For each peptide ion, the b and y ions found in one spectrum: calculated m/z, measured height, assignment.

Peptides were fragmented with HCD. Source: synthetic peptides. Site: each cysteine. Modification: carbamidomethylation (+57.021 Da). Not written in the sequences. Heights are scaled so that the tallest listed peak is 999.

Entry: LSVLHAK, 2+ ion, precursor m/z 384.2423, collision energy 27
147.113 30 y1
201.123 180 b2
218.150 50 y2
284.184 40 y5++
300.192 10 b3
327.700 60 y6++
355.209 240 y3
468.293 270 y4
567.361 500 y5
654.393 999 y6

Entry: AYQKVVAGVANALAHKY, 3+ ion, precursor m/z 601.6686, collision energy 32
182.081 360 y1
235.108 200 b2
310.176 330 y2
316.182 40 y5++
351.700 50 y6++
363.166 140 b3
408.722 140 y7++
409.232 140 b8++
444.240 250 y8++
447.235 390 y3
458.766 120 b9++
491.261 60 b4
493.775 30 y9++
494.285 70 b10++
518.272 400 y4
522.285 80 y10++
551.306 60 b11++
557.804 90 y11++
586.825 150 b12++
590.330 220 b5
607.338 70 y12++
631.356 370 y5
656.872 100 y13++
689.398 230 b6
702.393 340 y6
720.920 170 y14++
747.415 70 b15++
760.435 120 b7
784.949 80 y15++
816.436 460 y7
817.457 999 b8
887.473 410 y8
916.525 330 b9
986.542 30 y9
987.562 140 b10
1043.563 110 y10
1114.600 90 y11
1172.642 30 b12
1213.669 50 y12

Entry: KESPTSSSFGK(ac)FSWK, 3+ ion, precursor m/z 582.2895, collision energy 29
147.113 322 y1
173.092 17 b3++
258.145 119 b2
333.192 186 y2
345.177 85 b3
369.203 34 y5++
397.713 34 y6++
402.690 51 b8++
420.224 169 y3
471.248 203 y7++
543.277 152 b5
567.293 390 y4
630.309 169 b6
700.846 51 y12++
717.341 169 b7
737.398 186 y5
794.420 999 y6
804.373 322 b8
808.883 51 y14++
941.488 406 y7
1028.520 136 y8

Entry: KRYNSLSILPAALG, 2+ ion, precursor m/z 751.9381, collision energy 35
189.123 300 y2
260.160 130 y3
285.203 30 b2
331.198 30 y4
425.233 170 b7++
428.250 749 y5
481.775 370 b8++
538.317 300 b9++
541.334 90 y6
562.310 50 b4
586.843 150 b10++
622.362 200 b11++
657.880 220 b12++
714.422 40 b13++
762.426 90 b6
849.458 180 b7
962.542 509 b8
1075.626 999 b9
1243.716 70 b11
1314.753 130 b12

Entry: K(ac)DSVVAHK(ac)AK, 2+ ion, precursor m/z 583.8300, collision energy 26
147.113 120 y1
218.150 140 y2
286.140 799 b2
348.214 20 y6++
373.172 370 b3
388.255 230 y3
441.264 400 y8++
472.240 190 b4
475.259 100 b8++
498.777 30 y9++
510.777 40 b9++
525.314 440 y4
571.309 120 b5
596.352 879 y5
642.346 70 b6
695.420 999 y6
779.405 120 b7
794.488 280 y7
881.520 889 y8
949.510 160 b8
996.547 330 y9
1020.547 210 b9

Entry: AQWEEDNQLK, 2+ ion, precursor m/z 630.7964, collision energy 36
147.113 170 y1
200.103 999 b2
260.197 160 y2
386.182 70 b3
388.255 110 y3
502.298 350 y4
617.325 320 y5
746.368 480 y6
875.411 589 y7
1061.490 709 y8

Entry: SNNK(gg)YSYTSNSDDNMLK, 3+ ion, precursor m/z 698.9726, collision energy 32
147.113 410 y1
202.082 669 b2
260.197 280 y2
316.125 130 b3
391.237 170 y3
505.280 360 y4
558.263 300 b4
562.748 60 y10++
620.307 400 y5
644.280 50 y11++
721.326 190 b5
735.334 450 y6
808.358 230 b6
822.366 999 y7
936.409 699 y8
971.422 150 b7
1023.441 879 y9
1124.489 500 y10
1287.552 90 y11
1374.584 110 y12

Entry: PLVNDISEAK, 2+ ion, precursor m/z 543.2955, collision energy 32
147.113 150 y1
211.144 969 b2
218.150 310 y2
310.213 140 b3
347.193 70 y3
424.255 40 b4
434.225 250 y4
539.282 130 b5
547.309 210 y5
652.366 20 b6
662.336 140 y6
739.398 10 b7
776.378 549 y7
868.441 30 b8
875.447 999 y8
988.531 380 y9

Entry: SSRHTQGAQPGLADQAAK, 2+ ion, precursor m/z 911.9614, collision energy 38
147.113 170 y1
218.150 230 y2
289.187 200 y3
331.172 130 b3
417.246 170 y4
468.231 110 b4
477.231 260 b9++
532.273 150 y5
554.268 270 b11++
569.279 40 b5
603.310 110 y6
610.810 110 b12++
646.329 60 b13++
697.338 110 b6
703.842 120 b14++
716.394 40 y7
754.359 70 b7
767.871 70 b15++
773.415 20 y8
803.390 80 b16++
825.396 290 b8
838.909 20 b17++
870.468 290 y9
953.455 999 b9
1107.529 90 b11
1126.585 20 y12
1220.613 110 b12
1291.650 70 b13
1406.677 280 b14
1534.736 20 b15

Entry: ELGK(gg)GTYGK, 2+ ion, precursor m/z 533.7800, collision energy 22
147.113 10 y1
204.134 60 y2
243.134 50 b2
367.198 40 y3
384.206 20 y6++
412.717 90 y7++
468.245 60 y4
469.259 50 y8++
525.267 999 y5
542.293 20 b4
767.405 10 y6
824.426 170 y7
863.426 20 b7

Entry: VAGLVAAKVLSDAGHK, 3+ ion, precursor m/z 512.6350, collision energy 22
147.113 10 y1
171.113 230 b2
228.134 60 b3
341.218 80 b4
364.190 10 y7++
405.266 10 b9++
412.230 30 y4
440.287 30 b5
527.257 10 y5
548.809 190 y11++
598.343 380 y12++
614.289 50 y6
654.885 50 y13++
683.396 999 y14++
718.915 450 y15++
727.373 20 y7
809.524 20 b9
826.442 10 y8

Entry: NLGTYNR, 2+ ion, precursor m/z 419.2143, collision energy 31
175.119 80 y1
228.134 110 b2
285.156 10 b3
289.162 60 y2
452.225 110 y3
553.273 130 y4
610.294 999 y5
723.378 30 y6

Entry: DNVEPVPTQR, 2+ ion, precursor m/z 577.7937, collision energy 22
230.077 350 b2
329.146 360 b3
349.203 100 y6++
413.725 30 y7++
458.188 340 b4
463.259 30 y8++
501.278 250 y4
555.241 10 b5
600.346 20 y5
654.309 50 b6
697.399 999 y6
826.442 230 y7
925.510 40 y8